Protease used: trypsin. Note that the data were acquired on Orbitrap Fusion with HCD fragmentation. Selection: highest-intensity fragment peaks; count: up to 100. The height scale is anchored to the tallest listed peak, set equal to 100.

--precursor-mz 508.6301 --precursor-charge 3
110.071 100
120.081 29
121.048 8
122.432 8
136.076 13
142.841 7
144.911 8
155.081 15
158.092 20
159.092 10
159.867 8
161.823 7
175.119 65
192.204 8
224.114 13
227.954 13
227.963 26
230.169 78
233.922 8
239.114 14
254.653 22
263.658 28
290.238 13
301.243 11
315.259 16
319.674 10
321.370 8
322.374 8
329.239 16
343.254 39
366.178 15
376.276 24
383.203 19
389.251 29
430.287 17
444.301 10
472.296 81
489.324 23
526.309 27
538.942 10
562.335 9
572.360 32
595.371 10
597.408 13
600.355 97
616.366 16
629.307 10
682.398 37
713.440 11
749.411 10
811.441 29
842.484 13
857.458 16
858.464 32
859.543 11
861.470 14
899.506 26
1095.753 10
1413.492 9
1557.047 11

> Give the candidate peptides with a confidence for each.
{"(+229.16)-IEQIEGVHTIR": 0.99}

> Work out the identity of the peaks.
mz,ion
110.071,Imm-H
158.092,y1-17
175.119,y1
230.169,cleaved tag
239.114,int(HT)
254.653,y4-18(2+)
263.658,y4(2+)
315.259,a1
343.254,b1
389.251,y3
444.301,a2
472.296,b2
526.309,y4
572.360,a3
600.355,b3
682.398,y6
713.440,b4
811.441,y7
842.484,b5
899.506,b6